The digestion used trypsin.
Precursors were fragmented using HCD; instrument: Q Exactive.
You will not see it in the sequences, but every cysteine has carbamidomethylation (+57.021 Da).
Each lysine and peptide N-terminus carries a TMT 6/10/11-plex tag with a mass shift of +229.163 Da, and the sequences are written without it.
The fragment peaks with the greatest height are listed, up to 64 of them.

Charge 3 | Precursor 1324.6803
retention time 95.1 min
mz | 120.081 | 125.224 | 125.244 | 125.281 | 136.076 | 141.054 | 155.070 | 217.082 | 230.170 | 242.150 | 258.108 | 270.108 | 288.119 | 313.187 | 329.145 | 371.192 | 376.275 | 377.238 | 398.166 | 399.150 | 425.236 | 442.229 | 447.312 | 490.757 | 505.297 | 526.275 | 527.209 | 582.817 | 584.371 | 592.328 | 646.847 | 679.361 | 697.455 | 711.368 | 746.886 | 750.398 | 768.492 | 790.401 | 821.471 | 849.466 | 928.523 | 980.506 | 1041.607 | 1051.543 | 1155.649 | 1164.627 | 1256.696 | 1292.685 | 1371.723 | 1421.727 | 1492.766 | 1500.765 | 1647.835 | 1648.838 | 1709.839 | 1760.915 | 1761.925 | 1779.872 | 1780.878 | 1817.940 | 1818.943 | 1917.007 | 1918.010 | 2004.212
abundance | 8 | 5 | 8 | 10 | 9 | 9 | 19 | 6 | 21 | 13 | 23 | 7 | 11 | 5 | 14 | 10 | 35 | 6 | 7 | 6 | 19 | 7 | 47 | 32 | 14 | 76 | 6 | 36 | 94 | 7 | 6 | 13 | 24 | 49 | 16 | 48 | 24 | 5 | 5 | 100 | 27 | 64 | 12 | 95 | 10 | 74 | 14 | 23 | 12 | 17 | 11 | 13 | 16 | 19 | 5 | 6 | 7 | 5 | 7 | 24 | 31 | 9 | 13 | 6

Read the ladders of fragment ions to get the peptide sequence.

The precursor's neutral mass is 3971.019 Da, given m/z 1324.6803 and charge 3+.

From a start of water plus a proton (19.018), the y ions read from the C-terminal end:
y1 376.275: +357.257 = K(+229.16)
y2 447.312: +71.037 = A
y3 584.371: +137.059 = H
y4 697.455: +113.084 = L/I
y5 768.492: +71.037 = A
y6 928.523: +160.031 = C(+57.02)
y7 1041.607: +113.084 = L/I
y8 1155.649: +114.042 = N
y9 1256.696: +101.047 = T
y10 1371.723: +115.027 = D
y11 1500.765: +129.042 = E
y12 1647.835: +147.070 = F
y13 1760.915: +113.080 = L/I
y14 1817.940: +57.025 = G
y15 1917.007: +99.067 = V
The whole peptide (MH+) lies 2055.02 above the last y ion, matching a gap of unknown composition

b series from the N-terminal end, starting value H+ (1.007):
b1 377.238: +376.231 = F with the terminal +229.16
b2 505.297: +128.059 = Q
b3 592.328: +87.031 = S
b4 679.361: +87.033 = S
b5 750.398: +71.037 = A
b6 849.466: +99.068 = V
b7 980.506: +131.040 = M
b8 1051.543: +71.037 = A
b9 1164.627: +113.084 = L/I
b10 1292.685: +128.058 = Q
b11 1421.727: +129.042 = E
b12 1492.766: +71.039 = A
b? 1779.872: +287.106 = a gap of unknown composition

Between the cleavages of b 1779.872 and y 1917.007, by the precursor mass: 276.15 = a gap that could be L/I + Y

Sequence with mass gaps: FQSSAVMALQEA[287.106][276.15]VGLFEDTNLCALHAK. L stands for leucine or isoleucine, which have the same mass.

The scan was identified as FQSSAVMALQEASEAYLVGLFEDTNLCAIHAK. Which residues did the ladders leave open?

Gap 287.106 -> SEA (287.112)
Gap 276.15 -> YL (276.147)
Whole peptide: calculated 3971.021 Da, measured 3971.019.

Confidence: 0.99
Identified fragments: 120.081 = immonium F, 136.076 = immonium Y, 217.082 = SE internal, 230.170 = intact tag, 242.150 = LQ internal, 258.108 = QE internal, 270.108 = EAS-H2O internal, 288.119 = EAS internal, 313.187 = ALQ internal, 329.145 = QEA internal, 371.192 = LQE internal, 376.275 = y(1), 377.238 = b(1), 442.229 = ALQE internal, 447.312 = y(2), 505.297 = b(2), 584.371 = y(3), 592.328 = b(3), 679.361 = b(4), 697.455 = y(4), 750.398 = b(5), 768.492 = y(5), 821.471 = a(6), 849.466 = b(6), 928.523 = y(6), 980.506 = b(7), 1041.607 = y(7), 1051.543 = b(8), 1155.649 = y(8), 1164.627 = b(9), 1256.696 = y(9), 1292.685 = b(10), 1371.723 = y(10), 1421.727 = b(11), 1492.766 = b(12), 1500.765 = y(11), 1647.835 = y(12), 1648.838 = y(12) isotope, 1760.915 = y(13), 1761.925 = y(13) isotope, 1779.872 = b(15), 1780.878 = b(15) isotope, 1817.940 = y(14), 1818.943 = y(14) isotope, 1917.007 = y(15), 1918.010 = y(15) isotope